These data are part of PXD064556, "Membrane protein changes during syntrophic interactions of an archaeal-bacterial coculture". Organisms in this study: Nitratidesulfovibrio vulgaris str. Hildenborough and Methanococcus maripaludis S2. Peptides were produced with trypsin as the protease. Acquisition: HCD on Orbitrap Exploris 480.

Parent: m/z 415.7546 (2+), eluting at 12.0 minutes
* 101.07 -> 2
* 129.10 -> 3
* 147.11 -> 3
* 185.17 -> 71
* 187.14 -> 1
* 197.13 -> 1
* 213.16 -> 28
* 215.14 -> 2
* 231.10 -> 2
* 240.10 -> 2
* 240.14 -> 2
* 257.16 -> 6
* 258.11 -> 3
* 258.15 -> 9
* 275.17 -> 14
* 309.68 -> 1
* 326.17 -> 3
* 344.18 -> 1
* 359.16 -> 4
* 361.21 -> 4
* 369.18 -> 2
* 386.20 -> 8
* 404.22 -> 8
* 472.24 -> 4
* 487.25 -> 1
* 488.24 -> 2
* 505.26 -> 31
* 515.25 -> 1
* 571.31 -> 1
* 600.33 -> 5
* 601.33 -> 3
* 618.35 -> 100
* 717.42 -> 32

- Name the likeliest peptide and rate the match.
  IVITEQK 99%

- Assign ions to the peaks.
  immonium Q: 101.07
y1-H2O: 129.10
y1: 147.11
a2: 185.17
int(IT-CO): 187.14
int(IT-H2O): 197.13
b2: 213.16
int(IT): 215.14
int(TE): 231.10
int(EQ-H2O): 240.10
y2-H2O: 257.16
int(EQ): 258.11
y2-NH3: 258.15
y2: 275.17
y5++: 309.68
int(ITE-H2O): 326.17
int(ITE): 344.18
int(TEQ): 359.16
y3-H2O: 386.20
y3: 404.22
int(ITEQ): 472.24
y4-H2O: 487.25
y4-NH3: 488.24
y4: 505.26
y5-H2O: 600.33
y5-NH3: 601.33
y5: 618.35
y6: 717.42